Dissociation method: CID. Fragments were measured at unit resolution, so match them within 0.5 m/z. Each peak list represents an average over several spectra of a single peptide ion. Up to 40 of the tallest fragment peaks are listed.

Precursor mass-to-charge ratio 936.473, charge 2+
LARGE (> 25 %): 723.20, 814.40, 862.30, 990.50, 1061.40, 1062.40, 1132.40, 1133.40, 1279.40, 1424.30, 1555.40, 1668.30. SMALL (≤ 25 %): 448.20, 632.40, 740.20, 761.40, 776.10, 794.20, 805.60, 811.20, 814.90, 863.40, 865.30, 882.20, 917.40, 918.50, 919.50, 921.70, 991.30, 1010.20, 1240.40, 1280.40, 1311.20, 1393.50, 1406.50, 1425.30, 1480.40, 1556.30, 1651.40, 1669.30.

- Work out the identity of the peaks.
  y4 at 448.20, y6 at 632.40, y7 at 761.40, y8 at 862.30, y9 at 990.50, y10 at 1061.40, y11 at 1132.40, y12 at 1279.40, y13 at 1393.50, y14 at 1480.40, y15^2 at 814.40, b6 at 740.20, b7 at 811.20, b8 at 882.20, b9 at 1010.20, b11 at 1240.40, b12 at 1311.20, b13 at 1424.30, b14 at 1555.40, b6-NH3 at 723.20, b7-NH3 at 794.20, b8-NH3 at 865.30, b13-H2O at 1406.50, y8 iso1 at 863.40, y10 iso1 at 1062.40, y11 iso1 at 1133.40, y12 iso1 at 1280.40, b13 iso1 at 1425.30, b14 iso1 at 1556.30

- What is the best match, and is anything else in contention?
  MLFSNFAAQTEALMLGK, 99%

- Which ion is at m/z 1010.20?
  The peak at m/z 1010.20 is b9: the first 9 residues (MLFSNFAAQ), charge 1+.